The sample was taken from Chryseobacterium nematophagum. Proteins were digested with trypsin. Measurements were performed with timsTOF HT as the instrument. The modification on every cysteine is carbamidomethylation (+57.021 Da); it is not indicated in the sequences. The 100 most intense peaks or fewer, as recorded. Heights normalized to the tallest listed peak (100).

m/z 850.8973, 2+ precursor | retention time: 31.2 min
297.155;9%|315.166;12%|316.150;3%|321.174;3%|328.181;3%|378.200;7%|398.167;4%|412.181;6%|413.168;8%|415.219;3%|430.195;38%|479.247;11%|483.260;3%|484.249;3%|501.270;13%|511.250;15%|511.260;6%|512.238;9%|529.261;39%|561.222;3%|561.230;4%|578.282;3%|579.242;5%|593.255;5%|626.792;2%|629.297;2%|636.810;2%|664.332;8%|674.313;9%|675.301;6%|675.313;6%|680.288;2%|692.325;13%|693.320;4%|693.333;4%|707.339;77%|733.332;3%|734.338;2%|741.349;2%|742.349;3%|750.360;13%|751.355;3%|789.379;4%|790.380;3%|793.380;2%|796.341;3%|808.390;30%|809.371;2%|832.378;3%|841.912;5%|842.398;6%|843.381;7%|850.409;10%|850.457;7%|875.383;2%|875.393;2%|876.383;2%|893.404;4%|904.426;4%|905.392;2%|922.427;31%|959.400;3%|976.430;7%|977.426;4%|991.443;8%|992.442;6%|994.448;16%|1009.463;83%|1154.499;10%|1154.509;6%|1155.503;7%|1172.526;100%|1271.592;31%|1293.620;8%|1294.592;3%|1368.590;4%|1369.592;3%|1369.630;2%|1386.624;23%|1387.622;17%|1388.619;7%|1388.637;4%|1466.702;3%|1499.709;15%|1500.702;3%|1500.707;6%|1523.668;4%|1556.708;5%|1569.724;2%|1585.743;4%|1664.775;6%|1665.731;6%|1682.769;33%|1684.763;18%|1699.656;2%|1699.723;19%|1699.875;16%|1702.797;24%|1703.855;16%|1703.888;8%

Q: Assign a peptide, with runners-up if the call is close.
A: {"NSIDVYSNTPMTGSSK": "99%"}

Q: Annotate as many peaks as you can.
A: b3-H2O (297.155) | b3 (315.166) | int(SID) (316.150) | y3 (321.174) | y4 (378.200) | b4-H2O (412.181) | b4-NH3 (413.168) | int(SIDV) (415.219) | b4 (430.195) | y5 (479.247) | a5 (501.270) | b5-H2O (511.250) | b5-NH3 (512.238) | b5 (529.261) | int(PMTGSS) (561.230) | y6-NH3 (593.255) | a6 (664.332) | b6-H2O (674.313) | b6-NH3 (675.301) | b6-H2O iso1 (675.313) | b6 (692.325) | b6 iso1 (693.333) | y7 (707.339) | y14-H2O²⁺ (741.349) | y14²⁺ (750.360) | y8 (808.390) | b8-H2O (875.393) | b8-NH3 (876.383) | b8 (893.404) | y9-H2O (904.426) | y9-NH3 (905.392) | y9 (922.427) | b9-H2O (976.430) | b9-H2O iso1 (977.426) | y10-H2O (991.443) | y10-H2O iso1 (992.442) | b9 (994.448) | y10 (1009.463) | y11-H2O (1154.509) | y11-H2O iso1 (1155.503) | y11 (1172.526) | y12 (1271.592) | y13 (1386.624) | y13 iso1 (1387.622) | y13 iso2 (1388.619) | y14 (1499.709) | y14 iso1 (1500.702) | y14 iso1 (1500.707) | y15-NH3 (1569.724)

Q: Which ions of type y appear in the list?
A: y3, y4, y5, y7, y8, y9, y10, y11, y12, y13 and y14.

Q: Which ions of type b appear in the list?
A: b3, b4, b5, b6, b8 and b9.